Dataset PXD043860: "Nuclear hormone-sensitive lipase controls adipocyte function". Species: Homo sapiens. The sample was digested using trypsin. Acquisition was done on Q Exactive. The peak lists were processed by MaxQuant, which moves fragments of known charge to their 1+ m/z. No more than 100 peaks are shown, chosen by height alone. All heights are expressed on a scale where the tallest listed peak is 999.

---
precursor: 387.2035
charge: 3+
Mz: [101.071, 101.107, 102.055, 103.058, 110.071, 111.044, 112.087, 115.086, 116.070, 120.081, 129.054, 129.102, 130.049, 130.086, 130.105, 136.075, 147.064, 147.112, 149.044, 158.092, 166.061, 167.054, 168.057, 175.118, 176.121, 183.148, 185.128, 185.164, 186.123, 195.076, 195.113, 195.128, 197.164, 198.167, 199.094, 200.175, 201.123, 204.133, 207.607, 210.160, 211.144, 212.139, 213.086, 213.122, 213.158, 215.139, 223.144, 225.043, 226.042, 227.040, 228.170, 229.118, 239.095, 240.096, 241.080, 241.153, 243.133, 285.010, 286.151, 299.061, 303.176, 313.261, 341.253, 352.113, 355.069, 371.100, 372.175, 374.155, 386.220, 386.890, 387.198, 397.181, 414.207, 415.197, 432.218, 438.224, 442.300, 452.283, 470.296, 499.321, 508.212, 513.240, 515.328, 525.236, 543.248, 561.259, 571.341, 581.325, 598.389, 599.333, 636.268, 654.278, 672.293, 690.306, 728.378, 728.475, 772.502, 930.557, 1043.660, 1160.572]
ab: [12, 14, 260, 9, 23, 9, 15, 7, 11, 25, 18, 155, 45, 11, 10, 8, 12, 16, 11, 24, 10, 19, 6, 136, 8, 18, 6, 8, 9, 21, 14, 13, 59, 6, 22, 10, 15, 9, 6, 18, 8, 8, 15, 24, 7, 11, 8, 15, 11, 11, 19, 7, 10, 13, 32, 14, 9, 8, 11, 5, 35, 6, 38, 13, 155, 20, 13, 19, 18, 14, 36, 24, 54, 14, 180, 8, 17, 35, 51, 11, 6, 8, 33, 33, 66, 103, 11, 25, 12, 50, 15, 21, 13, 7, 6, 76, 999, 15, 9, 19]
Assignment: KVLEEEEQR
Estimated confidence: very high, 99%
Chemical formula: C48H82N14O19
Error: +0.5 ppm
Explained intensity: 36%
Peak identities: 102.055 = Imm-E, 432.218 = y3, 175.118 = y1, 561.259 = y4, 543.248 = y4-H2O, 414.207 = y3-H2O, 470.296 = b4, 599.333 = b5, 341.253 = b3, 387.198 = p^3, 303.176 = y2, 452.283 = b4-H2O, 581.325 = b5-H2O, 158.092 = y1-NH3, 228.170 = b2, 210.160 = b2-H2O, 442.300 = a4, 112.087 = Imm-R-NH3, 101.107 = a1, 672.293 = y5-H2O, 372.175 = internal LEE, 101.071 = Imm-Q, 571.341 = a5, 286.151 = y2-NH3, 200.175 = a2, 103.058 = Imm-E isotope, 176.121 = y1 isotope, 211.144 = b2-NH3, 690.306 = y5, 313.261 = a3, 728.378 = b6, 207.607 = y3-H2O^2